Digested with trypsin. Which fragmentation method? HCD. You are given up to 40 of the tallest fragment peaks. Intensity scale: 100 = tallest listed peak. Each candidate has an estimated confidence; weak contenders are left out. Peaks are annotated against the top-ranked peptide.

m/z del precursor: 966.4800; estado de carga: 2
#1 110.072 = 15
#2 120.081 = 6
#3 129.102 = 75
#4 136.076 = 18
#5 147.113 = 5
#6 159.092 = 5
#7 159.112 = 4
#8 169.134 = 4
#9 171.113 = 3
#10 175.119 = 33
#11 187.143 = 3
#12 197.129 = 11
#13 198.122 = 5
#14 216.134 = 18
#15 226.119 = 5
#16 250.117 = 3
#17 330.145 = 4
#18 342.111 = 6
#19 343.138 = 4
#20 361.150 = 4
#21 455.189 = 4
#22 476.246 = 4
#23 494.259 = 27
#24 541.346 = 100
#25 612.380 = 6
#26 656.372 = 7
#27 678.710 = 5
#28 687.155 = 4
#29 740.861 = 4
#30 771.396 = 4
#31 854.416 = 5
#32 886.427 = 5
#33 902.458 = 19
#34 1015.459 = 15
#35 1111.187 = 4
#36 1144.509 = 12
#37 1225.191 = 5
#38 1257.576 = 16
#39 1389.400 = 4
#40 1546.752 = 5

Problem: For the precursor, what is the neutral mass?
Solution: With 1.00728 as the proton mass, (m/z − 1.00728) × 2 = 1930.945 Da.

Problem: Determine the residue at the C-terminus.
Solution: That is arginine (R).

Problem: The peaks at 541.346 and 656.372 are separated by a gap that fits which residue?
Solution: The two peaks differ by 115.026; this matches aspartate (D), residue mass 115.027.

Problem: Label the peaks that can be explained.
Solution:
175.119 y1
541.346 y5
656.372 y6
771.396 y7
886.427 y8
1015.459 y9
1144.509 y10
1257.576 y11
159.112 a2
169.134 internal PV-CO
171.113 internal VA
197.129 internal PV
198.122 internal SK-H2O
216.134 internal SK
343.138 internal SSW-H2O
361.150 internal SSW
159.092 immonium W

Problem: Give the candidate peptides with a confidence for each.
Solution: VSKSSWLEEDDDPVVAR [strong]

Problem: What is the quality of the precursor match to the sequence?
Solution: The m/z calculates to 966.4709, so the error is +9.4 ppm.

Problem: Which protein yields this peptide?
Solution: Prolyl 4-hydroxylase subunit alpha-2 (P4HA2, O15460), residues 381 to 397.

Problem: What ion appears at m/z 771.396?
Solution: Assignment for m/z 771.396: y7, i.e. the last 7 residues (DDPVVAR), charge 1+.

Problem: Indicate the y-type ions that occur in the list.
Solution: y1, y5, y6, y7, y8, y9, y10 and y11.